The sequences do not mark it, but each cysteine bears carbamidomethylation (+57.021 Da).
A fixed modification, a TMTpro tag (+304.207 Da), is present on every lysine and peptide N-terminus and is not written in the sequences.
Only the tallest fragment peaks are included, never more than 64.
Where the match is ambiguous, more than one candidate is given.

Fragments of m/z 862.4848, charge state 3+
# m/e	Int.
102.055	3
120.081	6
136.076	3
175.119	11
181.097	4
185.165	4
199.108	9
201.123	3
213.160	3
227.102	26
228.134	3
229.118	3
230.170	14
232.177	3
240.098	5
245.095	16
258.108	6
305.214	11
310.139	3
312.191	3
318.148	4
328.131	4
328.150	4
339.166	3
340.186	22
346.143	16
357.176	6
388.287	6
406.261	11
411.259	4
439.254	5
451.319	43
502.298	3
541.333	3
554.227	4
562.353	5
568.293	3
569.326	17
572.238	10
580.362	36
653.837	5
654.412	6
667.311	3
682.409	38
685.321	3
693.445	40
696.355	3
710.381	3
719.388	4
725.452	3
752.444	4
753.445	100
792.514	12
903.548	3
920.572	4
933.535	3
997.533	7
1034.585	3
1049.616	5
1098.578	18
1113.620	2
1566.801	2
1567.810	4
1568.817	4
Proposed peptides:
1) TYIAPM[+15.9949]TPELVEQVIEK, probability 99%
Chemical formula: C105[13C]14H195N21[15N]4O35S | Calculated mass: 2584.4319 Da | Bonds covered: 12 of 16 | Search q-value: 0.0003 | Observed mass: 2584.433 Da | Stretches of unproven order: P5-M6, P8-V11
Peak identities:
- E immonium, 102.06
- Y immonium, 136.08
- internal-TP-H2O, 181.10
- internal-LV-CO, 185.17
- internal-TP, 199.11
- internal-VE-CO, 201.12
- internal-LV, 213.16
- internal-PE, 227.10
- internal-QV, 228.13
- internal-VE, 229.12
- internal-EQ-H2O, 240.10
- internal-PM[+15.9949], 245.10
- internal-EQ, 258.11
- tag ion, 305.21
- internal-TPE-H2O, 310.14
- internal-PM[+15.9949]T-H2O, 328.13
- internal-TPE, 328.15
- internal-VEQ-H2O, 339.17
- internal-PEL, 340.19
- internal-PM[+15.9949]T, 346.14
- internal-VEQ, 357.18
- b1, 406.26
- internal-PELV, 439.25
- y1, 451.32
- a2, 541.33
- y2-H2O, 562.35
- internal-PELVE, 568.29
- b2, 569.33
- internal-PM[+15.9949]TPE, 572.24
- y2, 580.36
- a3, 654.41
- b3, 682.41
- internal-PM[+15.9949]TPEL, 685.32
- y3, 693.45
- internal-PELVEQ, 696.36
- a4, 725.45
- b4, 753.45
- y4, 792.51
- y5-NH3, 903.55
- y5, 920.57
- b6-CH4SO, 933.54
- b6, 997.53
- b7-CH4SO, 1034.59
- y6, 1049.62
- b7, 1098.58

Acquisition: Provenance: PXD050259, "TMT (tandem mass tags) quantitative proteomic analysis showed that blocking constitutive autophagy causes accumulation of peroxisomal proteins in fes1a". Sample organism: Arabidopsis thaliana. Conditions of this sample: material: seedlings; medium: MS solid medium. The digesting enzyme was trypsin. Run on Q Exactive HF, fragmented with HCD.